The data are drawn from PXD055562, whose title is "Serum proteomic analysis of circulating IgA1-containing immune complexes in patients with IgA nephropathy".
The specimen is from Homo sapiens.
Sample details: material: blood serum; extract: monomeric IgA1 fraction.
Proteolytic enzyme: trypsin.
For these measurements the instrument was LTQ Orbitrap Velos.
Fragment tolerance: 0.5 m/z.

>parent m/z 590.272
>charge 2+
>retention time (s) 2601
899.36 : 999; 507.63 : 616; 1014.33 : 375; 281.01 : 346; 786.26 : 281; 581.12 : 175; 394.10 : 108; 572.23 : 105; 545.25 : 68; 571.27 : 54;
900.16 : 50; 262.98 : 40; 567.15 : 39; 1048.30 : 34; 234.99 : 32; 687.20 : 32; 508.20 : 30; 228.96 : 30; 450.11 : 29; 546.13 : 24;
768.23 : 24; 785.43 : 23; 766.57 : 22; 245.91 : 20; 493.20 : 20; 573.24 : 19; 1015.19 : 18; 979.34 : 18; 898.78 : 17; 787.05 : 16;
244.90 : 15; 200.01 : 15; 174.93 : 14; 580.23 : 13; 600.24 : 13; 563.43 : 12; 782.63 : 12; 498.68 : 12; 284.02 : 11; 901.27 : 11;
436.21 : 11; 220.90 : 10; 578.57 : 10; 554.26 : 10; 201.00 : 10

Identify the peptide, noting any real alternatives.
AEDHFSVIDF [99%]

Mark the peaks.
262.98	y2-H2O
281.01	y2
394.10	y3
450.11	b8++
493.20	y4
507.63	b9++
572.23	a5
581.12	p-H2O++
687.20	b6
768.23	b7-H2O
786.26	b7
899.36	b8
1014.33	b9
1015.19	b9 isotope